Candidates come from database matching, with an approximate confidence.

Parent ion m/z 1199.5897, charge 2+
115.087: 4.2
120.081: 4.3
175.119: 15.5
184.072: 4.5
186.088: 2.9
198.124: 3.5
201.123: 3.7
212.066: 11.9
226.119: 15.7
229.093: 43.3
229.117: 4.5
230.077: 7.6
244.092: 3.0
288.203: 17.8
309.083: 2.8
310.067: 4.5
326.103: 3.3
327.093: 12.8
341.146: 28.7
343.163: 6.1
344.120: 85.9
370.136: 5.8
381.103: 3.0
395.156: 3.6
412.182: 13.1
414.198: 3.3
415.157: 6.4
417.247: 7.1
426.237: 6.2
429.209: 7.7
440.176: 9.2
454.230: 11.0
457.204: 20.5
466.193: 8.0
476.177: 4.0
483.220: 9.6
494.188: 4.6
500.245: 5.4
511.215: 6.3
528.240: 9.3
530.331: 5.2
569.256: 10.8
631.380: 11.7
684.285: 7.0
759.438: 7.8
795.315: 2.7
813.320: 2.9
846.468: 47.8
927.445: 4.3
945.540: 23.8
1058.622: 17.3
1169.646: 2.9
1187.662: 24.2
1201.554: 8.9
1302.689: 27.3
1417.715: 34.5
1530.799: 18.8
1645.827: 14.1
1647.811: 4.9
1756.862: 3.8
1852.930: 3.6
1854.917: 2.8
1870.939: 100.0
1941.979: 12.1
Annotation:
* 175.119 = y(1)
* 288.203 = y(2)
* 417.247 = y(3)
* 530.331 = y(4)
* 631.380 = y(5)
* 759.438 = y(6)
* 846.468 = y(7)
* 945.540 = y(8)
* 1058.622 = y(9)
* 1187.662 = y(10)
* 1302.689 = y(11)
* 1417.715 = y(12)
* 1530.799 = y(13)
* 1645.827 = y(14)
* 1870.939 = y(16)
* 1941.979 = y(17)
* 229.093 = b(2)
* 344.120 = b(3)
* 457.204 = b(4)
* 528.240 = b(5)
* 1169.646 = y(10)-H2O
* 1756.862 = y(15)-NH3
* 1852.930 = y(16)-H2O
* 212.066 = b(2)-NH3
* 327.093 = b(3)-NH3
* 440.176 = b(4)-NH3
* 511.215 = b(5)-NH3
* 429.209 = a(4)
* 500.245 = a(5)
* 198.124 = internal-PQ-CO
* 201.123 = internal-DL-CO
* 226.119 = internal-PQ
* 229.117 = internal-DL
* 230.077 = internal-ND
* 244.092 = internal-QD
* 341.146 = internal-PQD
* 343.163 = internal-NDL
* 412.182 = internal-APQD
* 414.198 = internal-NDLA
* 454.230 = internal-PQDI
* 569.256 = internal-PQDID
* 684.285 = internal-PQDIDD
Plausible peptides:
  NNDLAPQDIDDELVSQTLELR [99%]
Mods: none | Molecular formula: C100H164N28O40 | Calculated mass: 2397.1660 Da | Precursor mass error: -0.5 ppm | Explained intensity: 87% | Cleavages seen: 18 of 20 | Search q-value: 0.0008 | From protein: Alkyl transferase (LOC118263668, A0A2H1WSA8) | Taxon: Spodoptera frugiperda | Residues whose order the peaks leave open: P6-Q7

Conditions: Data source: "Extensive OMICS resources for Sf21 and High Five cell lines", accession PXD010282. The study covers Spodoptera frugiperda and Trichoplusia ni. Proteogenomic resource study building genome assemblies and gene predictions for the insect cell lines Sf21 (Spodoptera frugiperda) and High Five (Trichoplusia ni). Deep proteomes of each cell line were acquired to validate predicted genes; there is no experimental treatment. Sample conditions: strain: Sf21; material: cells; extract: tryptic peptides, high pH reversed-phase prefractionated; method: MaxQuant Andromeda peak list, HCD FTMS. Protease used: trypsin. The software merged each recognised isotope cluster into one peak at charge 1.